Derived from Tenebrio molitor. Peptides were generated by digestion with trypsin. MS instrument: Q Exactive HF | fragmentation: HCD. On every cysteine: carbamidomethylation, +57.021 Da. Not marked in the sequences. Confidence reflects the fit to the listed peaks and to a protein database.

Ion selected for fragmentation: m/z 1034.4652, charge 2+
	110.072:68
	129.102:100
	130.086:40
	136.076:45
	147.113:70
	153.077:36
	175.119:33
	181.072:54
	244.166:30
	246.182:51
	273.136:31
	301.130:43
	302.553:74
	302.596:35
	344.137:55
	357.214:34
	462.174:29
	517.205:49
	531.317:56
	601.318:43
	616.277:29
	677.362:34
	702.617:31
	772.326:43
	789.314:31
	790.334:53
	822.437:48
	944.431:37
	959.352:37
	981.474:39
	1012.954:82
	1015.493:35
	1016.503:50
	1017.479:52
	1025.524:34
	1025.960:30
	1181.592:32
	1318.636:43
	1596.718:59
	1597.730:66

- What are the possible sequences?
  (+43.01)-HYYNEHDLMYQGVEVK
Posterior probability: 0.85
Also possible: another sequence or form - 0.15

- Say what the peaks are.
  immonium H at 110.072, y1-H2O at 129.102, y1-NH3 at 130.086, immonium Y at 136.076, y1 at 147.113, a1 at 153.077, b1 at 181.072, y2 at 246.182, b2 at 344.137, y3-H2O at 357.214, y5 at 531.317, b12-NH3^2+ at 789.314, y7 at 822.437, y15^2+ at 944.431, prec-NH3^2+ at 1025.960, y10 at 1181.592, y11 at 1318.636

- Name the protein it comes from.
  Hexamerin 2 (Q95PI7), residues 439 to 454; number of other genes with the same peptide: 2.

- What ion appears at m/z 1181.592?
  m/z 1181.592: y10, the last 10 residues (DLMYQGVEVK), charge 1+.